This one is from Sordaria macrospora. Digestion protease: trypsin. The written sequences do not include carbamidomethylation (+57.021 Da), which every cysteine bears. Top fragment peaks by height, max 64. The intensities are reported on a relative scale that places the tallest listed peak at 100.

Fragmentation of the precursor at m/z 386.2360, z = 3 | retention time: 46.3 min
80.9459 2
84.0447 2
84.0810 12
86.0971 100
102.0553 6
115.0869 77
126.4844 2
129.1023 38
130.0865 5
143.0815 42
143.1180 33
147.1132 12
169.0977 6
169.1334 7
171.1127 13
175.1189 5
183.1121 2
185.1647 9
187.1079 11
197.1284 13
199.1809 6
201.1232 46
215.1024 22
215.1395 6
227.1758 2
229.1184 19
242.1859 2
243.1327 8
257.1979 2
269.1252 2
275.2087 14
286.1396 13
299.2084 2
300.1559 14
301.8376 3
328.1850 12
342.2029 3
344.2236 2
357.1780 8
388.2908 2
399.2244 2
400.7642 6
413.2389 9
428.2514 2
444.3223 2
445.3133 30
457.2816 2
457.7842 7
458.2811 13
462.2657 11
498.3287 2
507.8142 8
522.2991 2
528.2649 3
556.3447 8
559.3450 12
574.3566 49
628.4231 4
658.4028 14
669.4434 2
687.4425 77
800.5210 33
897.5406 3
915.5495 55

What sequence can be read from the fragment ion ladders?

In neutral form, the 3+ precursor at m/z 386.2360 has a mass of 1155.686 Da.

Start at 19.018 (water plus a proton) and follow the y series from the C-terminus:
y1 147.1132: +128.0954 = K
y2 275.2087: +128.0955 = K
y3 388.2908: +113.0821 = L/I
y4 445.3133: +57.0225 = G
y5 574.3566: +129.0433 = E
y6 687.4425: +113.0859 = L/I
y7 800.5210: +113.0785 = L/I
y8 915.5495: +115.0285 = D
Step from the last y ion to MH+: 241.14 = maybe L/I + Q; order not shown

b ladder from the N-terminus, baseline proton = 1.007:
b2 143.0815: +142.0742 = a mass that would fit A + A
b4 357.1780: +214.0965 = maybe D + V; order not shown

Between the cleavages of b 143.0815 and y 915.5495, by the precursor mass: 99.07 = V

Sequence with mass gaps: {142.0742}VDLLEGLKK. Any L could be I.

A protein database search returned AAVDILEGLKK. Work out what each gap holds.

AA weighs 142.074, for the gap of 142.0742.
Calculated mass 1155.686 Da; observed 1155.686 Da.

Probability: 0.99
Fragment matches: E-H2O immonium 84.04; K-NH3 immonium 84.08; L/I immonium 86.10; E immonium 102.06; a2 115.09; y1-H2O 129.10; y1-NH3 130.09; b2 143.08; internal AV-CO 143.12; y1 147.11; internal AV 171.11; internal VD-CO 187.11; internal IL-CO 199.18; internal DI-CO 201.12; internal VD 215.10; internal LE-CO 215.14; internal IL 227.18; internal DI 229.12; internal LK 242.19; internal LE 243.13; y2-H2O 257.20; y2 275.21; internal AVD 286.14; internal GLK 299.21; internal LEG 300.16; internal VDI 328.19; internal DIL 342.20; y6 2+ 344.22; b4 357.18; y3 388.29; internal AVDI 399.22; y7 2+ 400.76; internal ILEG 413.24; internal EGLK 428.25; y4 445.31; y8 2+ 458.28; y9 2+ 507.81; y5-H2O 556.34; y5 574.36; y6 687.44; y7 800.52; y8-H2O 897.54; y8 915.55